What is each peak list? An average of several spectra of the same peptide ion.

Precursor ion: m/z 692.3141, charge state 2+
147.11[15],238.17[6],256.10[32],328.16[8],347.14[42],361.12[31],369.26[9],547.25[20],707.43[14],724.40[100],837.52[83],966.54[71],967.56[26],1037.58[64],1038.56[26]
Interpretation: DAC(cam)AEIVAESYR
Probability correct: 90%
PTMs: carbamidomethylation on C3
Chemical formula: C57H90N16O22S
Backbone bonds with an ion: 4 of 11
Peak annotations:
  724.40 y6+
  837.52 y7+ +I
  966.54 y8+ +E
  1037.58 y9+ +A
  347.14 b3+ +DAC(cam)
  547.25 b5+ +AE
  707.43 y6-NH3+
  967.56 y8+ M+1
  1038.56 y9+ M+1

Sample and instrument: The origin of the sample is Zea mays. Peptide fragmentation: HCD. Low-resolution MS/MS; allow 0.5 m/z on fragment masses.